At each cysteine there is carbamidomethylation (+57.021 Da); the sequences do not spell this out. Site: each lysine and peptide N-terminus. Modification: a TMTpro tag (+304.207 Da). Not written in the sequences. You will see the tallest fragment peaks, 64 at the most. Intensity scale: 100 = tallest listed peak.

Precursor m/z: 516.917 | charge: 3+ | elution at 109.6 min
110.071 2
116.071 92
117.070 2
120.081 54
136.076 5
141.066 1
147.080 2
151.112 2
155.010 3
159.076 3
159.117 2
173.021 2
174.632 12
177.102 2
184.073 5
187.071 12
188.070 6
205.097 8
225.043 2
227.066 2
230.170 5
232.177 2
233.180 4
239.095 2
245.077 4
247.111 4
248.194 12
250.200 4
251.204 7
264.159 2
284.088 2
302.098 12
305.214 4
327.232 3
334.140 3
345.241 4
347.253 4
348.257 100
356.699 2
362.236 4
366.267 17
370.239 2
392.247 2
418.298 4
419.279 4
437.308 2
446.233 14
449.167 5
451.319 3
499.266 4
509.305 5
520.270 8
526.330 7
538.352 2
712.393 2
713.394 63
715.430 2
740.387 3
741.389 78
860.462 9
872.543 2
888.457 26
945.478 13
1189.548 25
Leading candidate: GFS(-18.01)YFGEDLMP
Est. probability: 90%
Elemental formula: C67[13C]7H102N12[15N]2O20S | Calculated monoisotopic mass: 1547.7291 Da | Share of listed intensity explained: 62% | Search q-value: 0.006 | From protein: Protein kinase C epsilon type (Prkce, P09216) | Measured neutral mass: 1547.729 Da | Order taken from the database: S3-Y4, E7-D8
Peaks accounted for:
y_1	116.071
imm. F	120.081
imm. Y	136.076
internal GE-CO	159.076
internal FG-CO	177.102
internal GE	187.071
internal FG	205.097
internal ED-H2O	227.066
internal ED	245.077
y_2	247.111
internal GED-H2O	284.088
internal GED	302.098
whole tag	305.214
internal FGE	334.140
b_1	362.236
internal FGED	449.167
b_2	509.305
a_4	713.394
b_4	741.389
a_5	860.462
b_5	888.457
b_6	945.478
b_8	1189.548

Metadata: Sample origin: Rattus norvegicus. The sample: material: hippocampus; time: aged (70 weeks old at start); tmt mix: ethanol gavage and water gavage rats; fraction: 16. The digest was prepared with trypsin. Instrument: Q Exactive HF.